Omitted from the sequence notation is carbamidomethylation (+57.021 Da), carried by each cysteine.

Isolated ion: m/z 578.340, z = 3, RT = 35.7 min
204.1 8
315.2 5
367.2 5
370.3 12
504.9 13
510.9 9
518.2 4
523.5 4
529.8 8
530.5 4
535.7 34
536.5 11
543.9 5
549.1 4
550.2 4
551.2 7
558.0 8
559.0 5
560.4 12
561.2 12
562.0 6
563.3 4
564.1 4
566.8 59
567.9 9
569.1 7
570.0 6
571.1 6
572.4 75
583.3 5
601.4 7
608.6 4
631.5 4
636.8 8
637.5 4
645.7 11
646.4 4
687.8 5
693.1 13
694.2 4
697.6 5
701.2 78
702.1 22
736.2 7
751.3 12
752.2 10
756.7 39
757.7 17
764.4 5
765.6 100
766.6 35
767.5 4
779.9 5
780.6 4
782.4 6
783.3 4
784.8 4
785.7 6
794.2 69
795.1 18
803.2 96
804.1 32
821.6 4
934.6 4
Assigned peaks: [(204.1, "y2 +GK"), (518.2, "y5 +GKE"), (782.4, "y7 +YT"), (583.3, "b5"), (370.3, "b6++ +R"), (558.0, "b9++ +VIY"), (608.6, "b10++ +T"), (636.8, "b11++ +G"), (701.2, "b12++ +K"), (765.6, "b13++ +E"), (510.9, "b13+++"), (794.2, "b14++ +G"), (315.2, "y3-H2O"), (756.7, "b13-H2O++"), (572.4, "precursor-H2O+++"), (783.3, "y7 M+1")]
Sequences that fit:
1. AIRIERVIYTGKEGK (prob. 99%)
Mods: none
Monoisotopic mass: 1731.9996 Da
Matched intensity: 43%
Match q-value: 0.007
Protein: Methylcytosine dioxygenase TET2 (TET2, Q6N021)
Position in protein: 1174-1188
Protein's organism: Homo sapiens

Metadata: Proteins were proteolysed with trypsin. Instrument: LTQ Orbitrap Elite; fragmentation: CID. Low-resolution MS/MS; allow 0.5 m/z on fragment masses.